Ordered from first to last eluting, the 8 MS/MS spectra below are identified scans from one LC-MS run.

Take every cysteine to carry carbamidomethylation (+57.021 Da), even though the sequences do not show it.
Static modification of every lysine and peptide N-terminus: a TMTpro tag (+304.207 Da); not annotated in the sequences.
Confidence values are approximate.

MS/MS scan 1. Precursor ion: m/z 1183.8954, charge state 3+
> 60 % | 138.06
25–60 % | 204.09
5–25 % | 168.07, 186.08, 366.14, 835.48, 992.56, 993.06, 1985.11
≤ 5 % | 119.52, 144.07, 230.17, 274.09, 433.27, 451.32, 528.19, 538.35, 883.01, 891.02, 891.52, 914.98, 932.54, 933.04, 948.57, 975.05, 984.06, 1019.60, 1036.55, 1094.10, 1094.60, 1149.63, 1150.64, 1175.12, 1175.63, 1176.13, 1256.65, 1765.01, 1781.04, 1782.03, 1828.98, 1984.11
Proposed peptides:
* NETLALPAESK with an N-glycan of about 1769 Da, composition not settled: 0.90
Assignments:
mz,ion
138.06,HexNAc fragment
204.09,HexNAc
168.07,HexNAc-2H2O
366.14,HexHexNAc
993.06,Y1^2+ isotope
835.48,y5
186.08,HexNAc-H2O
1985.11,Y1 isotope
992.56,Y1^2+
1094.60,Y2^2+ isotope
144.07,HexNAc fragment
1176.13,Y3^2+ 2nd isotope
1984.11,Y1
948.57,y6
1175.63,Y3^2+ isotope
538.35,y2
1782.03,Y0 isotope
891.52,Y0^2+ isotope
1094.10,Y2^2+
1019.60,y7
1175.12,Y3^2+
1781.04,Y0
451.32,y1
891.02,Y0^2+
528.19,Hex2HexNAc

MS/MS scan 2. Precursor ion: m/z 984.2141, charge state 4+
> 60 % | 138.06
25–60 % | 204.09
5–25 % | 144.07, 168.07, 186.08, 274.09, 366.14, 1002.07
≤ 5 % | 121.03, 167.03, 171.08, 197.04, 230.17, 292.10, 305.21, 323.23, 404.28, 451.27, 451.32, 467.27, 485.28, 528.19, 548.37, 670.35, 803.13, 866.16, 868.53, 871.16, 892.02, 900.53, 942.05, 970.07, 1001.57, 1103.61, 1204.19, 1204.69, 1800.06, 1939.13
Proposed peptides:
* VINSLSM[Oxidation]GINK carrying about 2134 Da of N-glycan of unsettled composition: 0.90
Assignments:
mz,ion
138.06,HexNAc fragment
204.09,HexNAc
168.07,HexNAc-2H2O
366.14,HexHexNAc
186.08,HexNAc-H2O
1002.07,Y1^2+
144.07,HexNAc fragment
900.53,b6-H2O
451.32,y1
1103.61,Y2^2+
305.21,whole tag
404.28,b1
1800.06,Y0
528.19,Hex2HexNAc
485.28,y6^2+

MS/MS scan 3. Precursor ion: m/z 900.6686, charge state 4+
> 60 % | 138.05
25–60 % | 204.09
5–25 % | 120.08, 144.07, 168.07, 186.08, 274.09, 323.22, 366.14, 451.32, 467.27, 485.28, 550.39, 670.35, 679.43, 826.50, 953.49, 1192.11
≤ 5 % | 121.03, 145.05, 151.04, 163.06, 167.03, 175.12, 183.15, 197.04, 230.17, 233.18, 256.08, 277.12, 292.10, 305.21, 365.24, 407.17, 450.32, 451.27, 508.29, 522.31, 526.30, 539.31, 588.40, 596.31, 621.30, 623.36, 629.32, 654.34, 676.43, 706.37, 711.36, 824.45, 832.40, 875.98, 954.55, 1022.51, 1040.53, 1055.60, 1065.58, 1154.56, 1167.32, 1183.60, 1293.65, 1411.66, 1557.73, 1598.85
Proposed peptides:
* FSDGLESNSSTQFEVK with an N-glycan of about 1216 Da, composition not settled: 0.90
Assignments:
mz,ion
138.05,HexNAc fragment
204.09,HexNAc
186.08,HexNAc-H2O
168.07,HexNAc-2H2O
451.32,y1
144.07,HexNAc fragment
550.39,y2
826.50,y4
1192.11,Y0^2+
366.14,HexHexNAc
953.49,b6
679.43,y3
120.08,immonium F
654.34,b3
711.36,b4
824.45,b5
1040.53,b7
305.21,whole tag
277.12,int(FE)
1055.60,y6
954.55,y5
1154.56,b8
1411.66,b11-H2O
1293.65,Y1^2+
1557.73,b12
1022.51,b7-H2O
539.31,b2

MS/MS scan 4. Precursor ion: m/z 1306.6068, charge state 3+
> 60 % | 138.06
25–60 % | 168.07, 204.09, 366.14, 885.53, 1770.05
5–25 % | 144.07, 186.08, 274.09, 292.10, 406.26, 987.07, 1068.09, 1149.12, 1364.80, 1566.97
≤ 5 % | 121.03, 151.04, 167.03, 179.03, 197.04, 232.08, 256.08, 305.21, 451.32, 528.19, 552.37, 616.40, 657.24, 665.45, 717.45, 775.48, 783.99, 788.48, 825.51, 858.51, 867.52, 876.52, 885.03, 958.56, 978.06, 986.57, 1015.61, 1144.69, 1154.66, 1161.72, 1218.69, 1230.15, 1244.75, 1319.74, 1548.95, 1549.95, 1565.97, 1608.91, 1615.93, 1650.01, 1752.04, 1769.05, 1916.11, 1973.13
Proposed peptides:
* TPLTAN[Glycan:HexNAc4Hex5Fuc1NeuAc2]ITK: 0.90
PTMs: an N-glycan of composition HexNAc4Hex5Fuc1NeuAc2 on N6
Precursor error: +1.1 ppm
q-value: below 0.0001
Assignments:
mz,ion
138.06,HexNAc fragment
204.09,HexNAc
168.07,HexNAc-2H2O
885.53,Y1^2+
1770.05,Y1
366.14,HexHexNAc
274.09,NeuAc-H2O
186.08,HexNAc-H2O
1566.97,Y0
987.07,Y2^2+
1068.09,Y3^2+
406.26,b1
292.10,NeuAc
144.07,HexNAc fragment
1149.12,Y4^2+
783.99,Y0^2+
552.37,y2
451.32,y1
1161.72,y8
1015.61,b7
788.48,b5
1973.13,Y2
528.19,Hex2HexNAc
1230.15,Y5^2+
657.24,HexHexNAcNeuAc
717.45,b4
616.40,b3
1916.11,Y1+Fuc
665.45,y3
1144.69,y8-NH3
958.56,Y1+Fuc^2+
305.21,whole tag

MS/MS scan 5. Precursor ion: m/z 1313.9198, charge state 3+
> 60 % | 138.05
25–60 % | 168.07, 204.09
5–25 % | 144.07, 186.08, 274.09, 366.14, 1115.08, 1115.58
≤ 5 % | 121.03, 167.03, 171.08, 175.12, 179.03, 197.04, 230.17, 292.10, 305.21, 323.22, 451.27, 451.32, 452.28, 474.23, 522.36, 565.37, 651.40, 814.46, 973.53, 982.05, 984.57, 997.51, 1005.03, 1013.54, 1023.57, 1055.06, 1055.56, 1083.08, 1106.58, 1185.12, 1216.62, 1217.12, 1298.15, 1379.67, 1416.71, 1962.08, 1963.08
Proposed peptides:
* FLN[Glycan:HexNAc4Hex5NeuAc1]DTM[Oxidation]AVYEAK: 0.90
PTMs: an N-glycan of composition HexNAc4Hex5NeuAc1 on N3 and oxidation on M6
Precursor error: -3.4 ppm
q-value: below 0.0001
Assignments:
mz,ion
138.05,HexNAc fragment
204.09,HexNAc
168.07,HexNAc-2H2O
366.14,HexHexNAc
186.08,HexNAc-H2O
1115.58,Y1^2+ isotope
274.09,NeuAc-H2O
144.07,HexNAc fragment
1115.08,Y1^2+
814.46,y4
451.32,y1
522.36,y2
292.10,NeuAc
1217.12,Y2^2+ isotope
452.28,b1
1013.54,Y0^2+
305.21,whole tag
651.40,y3
1216.62,Y2^2+
565.37,b2
984.57,y6

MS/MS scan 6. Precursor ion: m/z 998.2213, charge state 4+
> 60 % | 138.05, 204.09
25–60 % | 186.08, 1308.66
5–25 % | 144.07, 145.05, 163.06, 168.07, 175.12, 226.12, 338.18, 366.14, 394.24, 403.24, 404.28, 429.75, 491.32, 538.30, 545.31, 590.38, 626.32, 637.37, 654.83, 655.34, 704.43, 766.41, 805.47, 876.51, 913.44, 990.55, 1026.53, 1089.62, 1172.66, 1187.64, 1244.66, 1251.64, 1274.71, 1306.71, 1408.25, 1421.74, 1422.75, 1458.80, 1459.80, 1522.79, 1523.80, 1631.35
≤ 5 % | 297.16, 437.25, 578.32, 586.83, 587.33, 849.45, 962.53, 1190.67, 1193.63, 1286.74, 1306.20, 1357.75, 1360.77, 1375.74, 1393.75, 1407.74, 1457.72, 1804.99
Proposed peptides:
* VSVNTAN[Glycan:HexNAc2Hex6]VTLGPQLM[Oxidation]EVTVYR: 0.90
PTMs: an N-glycan of composition HexNAc2Hex6 on N7 and oxidation on M15
Precursor error: -5.2 ppm
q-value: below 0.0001
Assignments:
mz,ion
138.05,HexNAc fragment
204.09,HexNAc
186.08,HexNAc-H2O
1308.66,y11
168.07,HexNAc-2H2O
1244.66,y11-CH4SO
876.51,b6
144.07,HexNAc fragment
1251.64,y10
366.14,HexHexNAc
704.43,b4
990.55,b7
590.38,b3
538.30,y4
1089.62,b8
1187.64,y10-CH4SO
1306.71,Y0^2+ isotope
626.32,y10^2+
1523.80,y13 isotope
404.28,b1
1408.25,Y1^2+ isotope
913.44,y7
766.41,y6
338.18,y2
1026.53,y8
1522.79,y13
805.47,b5
637.37,y5
175.12,y1
1422.75,y12 isotope
1421.74,y12
1459.80,y13-CH4SO isotope
655.34,y11^2+ isotope
491.32,b2
1458.80,y13-CH4SO
1172.66,b9-H2O
226.12,int(PQ)
654.83,y11^2+
1190.67,b9
849.45,y7-CH4SO
962.53,y8-CH4SO
1306.20,Y0^2+
1357.75,y12-CH4SO
1407.74,Y1^2+
437.25,y3
1360.77,b11

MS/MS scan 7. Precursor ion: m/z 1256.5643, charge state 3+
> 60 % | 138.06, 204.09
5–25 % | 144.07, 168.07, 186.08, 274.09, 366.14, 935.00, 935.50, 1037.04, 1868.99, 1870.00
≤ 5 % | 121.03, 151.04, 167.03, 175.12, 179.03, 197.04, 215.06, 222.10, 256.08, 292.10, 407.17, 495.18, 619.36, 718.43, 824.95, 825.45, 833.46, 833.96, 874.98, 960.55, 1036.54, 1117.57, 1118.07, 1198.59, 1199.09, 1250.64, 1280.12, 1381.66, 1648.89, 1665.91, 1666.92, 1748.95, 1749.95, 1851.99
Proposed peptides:
* NASEIEVPFVTR plus an N-glycan near 2102 Da; its composition is open: 0.90
Assignments:
mz,ion
138.06,HexNAc fragment
204.09,HexNAc
168.07,HexNAc-2H2O
186.08,HexNAc-H2O
1870.00,Y1 isotope
366.14,HexHexNAc
935.50,Y1^2+ isotope
144.07,HexNAc fragment
1868.99,Y1
935.00,Y1^2+
1037.04,Y2^2+ isotope
1199.09,Y4^2+ isotope
1036.54,Y2^2+
619.36,y5
1666.92,Y0 isotope
718.43,y6
1665.91,Y0
1117.57,Y3^2+
1198.59,Y4^2+
175.12,y1
833.96,Y0^2+ isotope
960.55,y8
833.46,Y0^2+

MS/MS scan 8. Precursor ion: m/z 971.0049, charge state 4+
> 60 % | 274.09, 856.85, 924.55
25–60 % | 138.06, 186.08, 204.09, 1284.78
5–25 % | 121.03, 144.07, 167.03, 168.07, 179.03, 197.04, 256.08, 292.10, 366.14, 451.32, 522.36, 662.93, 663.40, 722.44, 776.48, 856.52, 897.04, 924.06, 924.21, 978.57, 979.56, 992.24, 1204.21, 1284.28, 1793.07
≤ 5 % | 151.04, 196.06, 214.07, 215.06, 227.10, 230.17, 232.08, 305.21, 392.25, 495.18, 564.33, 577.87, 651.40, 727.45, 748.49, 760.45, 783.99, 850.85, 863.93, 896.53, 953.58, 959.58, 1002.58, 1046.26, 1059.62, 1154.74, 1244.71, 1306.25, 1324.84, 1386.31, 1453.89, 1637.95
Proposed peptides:
* SATVIPEIEGIKAEAK, carrying O-linked sugar of composition HexNAc2Hex2NeuAc2 (+1312.455 Da) at an undetermined site: 0.90
Assignments:
mz,ion
856.85,Y0^3+
924.55,Y1^3+
274.09,NeuAc-H2O
204.09,HexNAc
1284.78,Y0^2+
186.08,HexNAc-H2O
138.06,HexNAc fragment
776.48,b5
144.07,HexNAc fragment
897.04,y11^2+
1793.07,y11
292.10,NeuAc
663.40,b4
366.14,HexHexNAc
662.93,y7^2+
722.44,y4
168.07,HexNAc-2H2O
522.36,y2
451.32,y1
924.06,b12^2+
1154.74,y5
577.87,y5^2+
564.33,b3
305.21,whole tag
651.40,y3
1324.84,y7
227.10,int(PE)
1244.71,b9
953.58,y12^2+
727.45,y8^2+
959.58,b13^2+
783.99,y9^2+
1002.58,b7
1386.31,Y1^2+
1059.62,b15^2+
392.25,b1
1453.89,y8
748.49,a5

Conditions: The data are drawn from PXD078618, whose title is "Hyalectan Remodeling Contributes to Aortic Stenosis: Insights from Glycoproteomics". Sampled organism(s): Homo sapiens. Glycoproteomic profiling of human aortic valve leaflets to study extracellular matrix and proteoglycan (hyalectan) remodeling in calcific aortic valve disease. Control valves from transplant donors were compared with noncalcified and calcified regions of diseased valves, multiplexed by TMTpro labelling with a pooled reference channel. Guanidine HCl extracts of valve leaflets; reduction, alkylation, trypsin/LysC digestion, C18 cleanup, TMTpro 16plex labelling, HILIC-Z glycopeptide enrichment into 16 fractions; nanoLC C18 on Orbitrap Ascend with HCD-alt-EThcD. The sample: material: aortic valve leaflet; extract: guanidine HCl extract, glycopeptide enriched (HILIC-Z); multiplexed groups: control valve, noncalcified and calcified regions of diseased valve, pooled reference. Enzymatic digestion was performed using trypsin. Instrument: Orbitrap Ascend; fragmentation: HCD.